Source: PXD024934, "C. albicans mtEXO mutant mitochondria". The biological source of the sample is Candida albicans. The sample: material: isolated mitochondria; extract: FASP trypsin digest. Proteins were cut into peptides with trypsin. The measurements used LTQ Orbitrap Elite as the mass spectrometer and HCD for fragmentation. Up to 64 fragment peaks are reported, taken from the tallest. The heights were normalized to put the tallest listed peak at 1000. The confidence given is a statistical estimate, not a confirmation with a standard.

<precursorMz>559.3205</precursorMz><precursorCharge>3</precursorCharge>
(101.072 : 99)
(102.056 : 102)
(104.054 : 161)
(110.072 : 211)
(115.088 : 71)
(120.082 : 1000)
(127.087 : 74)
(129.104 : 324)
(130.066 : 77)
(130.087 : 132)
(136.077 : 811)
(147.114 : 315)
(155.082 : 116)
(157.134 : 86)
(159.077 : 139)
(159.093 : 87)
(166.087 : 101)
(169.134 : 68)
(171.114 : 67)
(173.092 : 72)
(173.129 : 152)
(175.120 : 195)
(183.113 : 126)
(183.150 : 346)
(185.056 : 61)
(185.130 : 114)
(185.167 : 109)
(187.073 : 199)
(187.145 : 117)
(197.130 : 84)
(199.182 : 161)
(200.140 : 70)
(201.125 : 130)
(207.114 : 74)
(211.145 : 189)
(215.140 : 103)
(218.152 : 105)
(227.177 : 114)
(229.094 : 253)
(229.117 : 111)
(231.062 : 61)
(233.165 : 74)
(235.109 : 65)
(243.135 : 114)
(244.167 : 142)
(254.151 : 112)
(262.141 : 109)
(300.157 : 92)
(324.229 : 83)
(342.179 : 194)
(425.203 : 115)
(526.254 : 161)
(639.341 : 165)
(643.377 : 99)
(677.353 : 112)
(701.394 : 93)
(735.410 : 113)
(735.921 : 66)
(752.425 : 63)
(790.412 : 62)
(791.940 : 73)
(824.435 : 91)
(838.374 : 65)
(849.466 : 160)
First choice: GEIFGPILPILTYDK
Probability correct: 0.99
Calculated mass: 1674.9233 Da | Mass error: +9.8 ppm | Matched intensity: 40% | Bond coverage: 8 of 14 | Precursor neutral mass: 1674.940 Da | Residues the ladder does not order: G1-E2, F4-P9
What each peak is: 102.056 immonium E | 120.082 immonium F | 129.104 y1-H2O | 130.087 y1-NH3 | 136.077 immonium Y | 147.114 y1 | 159.077 a2 | 187.073 b2 | 262.141 y2 | 300.157 b3 | 324.229 internal PIL | 425.203 y3 | 526.254 y4 | 639.341 y5 | 752.425 y6